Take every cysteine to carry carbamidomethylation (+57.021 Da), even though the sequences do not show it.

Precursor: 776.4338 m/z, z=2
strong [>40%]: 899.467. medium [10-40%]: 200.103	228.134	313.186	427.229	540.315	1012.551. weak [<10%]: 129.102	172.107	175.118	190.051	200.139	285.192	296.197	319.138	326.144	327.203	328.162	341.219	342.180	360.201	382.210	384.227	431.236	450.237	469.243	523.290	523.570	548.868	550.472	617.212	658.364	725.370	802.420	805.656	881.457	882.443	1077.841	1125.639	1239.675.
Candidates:
- [Carbamyl]-GVINIIPGSGGIAGQR [99%]
Elemental formula: C66H114N22O21 | Error: +0.1 ppm | Bond coverage: 10 of 15 | Source protein: Mitochondrial 10-formyltetrahydrofolate dehydrogenase (ALDH1L2, Q3SY69) | Position in protein: 642-657
What each peak is: 172.11 -> a(2), 175.12 -> y(1), 200.10 -> b(2), 200.14 -> int IN-28, 228.13 -> int IN, 285.19 -> a(3), 313.19 -> b(3), 327.20 -> int VIN, 341.22 -> int INI, 360.20 -> y(3), 427.23 -> b(4), 431.24 -> y(4), 450.24 -> y(10)^2, 469.24 -> int PGSGGI, 523.29 -> b(5)-17, 540.32 -> b(5), 658.36 -> y(7), 802.42 -> y(9), 881.46 -> y(10)-18, 882.44 -> y(10)-17, 899.47 -> y(10), 1012.55 -> y(11), 1125.64 -> y(12), 1239.68 -> y(13)

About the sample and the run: This one is from Homo sapiens. Recorded for this sample: material: lung tissue; clinical group: lung squamous cell carcinoma tumor; method: label-free LC-MS/MS, Q Exactive, basic reversed-phase fractionation; fraction: bRPLC fraction 07. The proteins had been digested by trypsin. The method of fragmentation was HCD.